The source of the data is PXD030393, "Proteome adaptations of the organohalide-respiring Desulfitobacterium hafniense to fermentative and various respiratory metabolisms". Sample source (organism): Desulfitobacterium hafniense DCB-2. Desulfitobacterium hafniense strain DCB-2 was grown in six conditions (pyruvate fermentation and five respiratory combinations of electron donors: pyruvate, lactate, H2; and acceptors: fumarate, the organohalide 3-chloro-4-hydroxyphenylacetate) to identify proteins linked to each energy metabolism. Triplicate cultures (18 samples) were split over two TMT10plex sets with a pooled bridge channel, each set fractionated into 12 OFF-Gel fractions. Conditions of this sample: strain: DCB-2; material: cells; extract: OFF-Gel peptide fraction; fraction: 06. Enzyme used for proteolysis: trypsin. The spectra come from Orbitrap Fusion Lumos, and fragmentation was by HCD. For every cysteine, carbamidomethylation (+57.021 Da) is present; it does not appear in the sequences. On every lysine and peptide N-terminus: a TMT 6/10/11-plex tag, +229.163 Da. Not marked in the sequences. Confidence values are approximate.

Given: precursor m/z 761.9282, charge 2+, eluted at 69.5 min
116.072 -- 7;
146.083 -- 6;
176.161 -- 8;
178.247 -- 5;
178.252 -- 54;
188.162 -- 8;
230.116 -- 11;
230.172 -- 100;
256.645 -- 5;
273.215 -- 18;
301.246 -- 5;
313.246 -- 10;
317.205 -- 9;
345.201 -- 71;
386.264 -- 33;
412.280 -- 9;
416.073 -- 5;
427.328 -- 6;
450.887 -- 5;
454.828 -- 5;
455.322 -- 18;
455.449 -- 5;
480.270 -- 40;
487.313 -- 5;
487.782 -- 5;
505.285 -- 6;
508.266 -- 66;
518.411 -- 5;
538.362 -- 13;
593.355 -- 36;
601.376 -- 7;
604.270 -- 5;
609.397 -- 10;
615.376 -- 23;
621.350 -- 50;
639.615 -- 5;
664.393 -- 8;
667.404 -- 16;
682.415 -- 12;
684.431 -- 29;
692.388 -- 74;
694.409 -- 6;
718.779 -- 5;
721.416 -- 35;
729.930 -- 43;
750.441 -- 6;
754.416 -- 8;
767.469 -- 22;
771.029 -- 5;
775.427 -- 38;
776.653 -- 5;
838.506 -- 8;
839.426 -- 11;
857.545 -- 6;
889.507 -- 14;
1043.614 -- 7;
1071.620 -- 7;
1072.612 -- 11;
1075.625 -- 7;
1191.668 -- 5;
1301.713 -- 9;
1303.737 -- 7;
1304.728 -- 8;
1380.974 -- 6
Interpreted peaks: 230.116 y2 +PN | 684.431 y4 +PK | 345.201 b1 +D | 508.266 b2 +Y | 621.350 b3 +I | 692.388 b4 +A | 839.426 b5 +M[Oxidation] | 667.404 y4-NH3 | 767.469 y5-CH4SO | 838.506 y6-CH4SO | 775.427 b5-CH4SO | 317.205 a1 | 480.270 a2 | 593.355 a3 | 664.393 a4 | 729.930 parent-CH4SO++ | 230.172 cleaved tag
Proposed sequence: DYIAM[Oxidation]PKPN
Chance of being right: 0.99
Mods: oxidation on M5 | Precursor mass error: +9.9 ppm | Intensity explained: 58% | Backbone bonds with an ion: 6 of 8 | Protein: GTP diphosphokinase (Dhaf_3609, B8FQT9) | Residues: 291-299 | Observed mass: 1521.842 Da | Order not fixed by the main ion series: P6-K7, P8-N9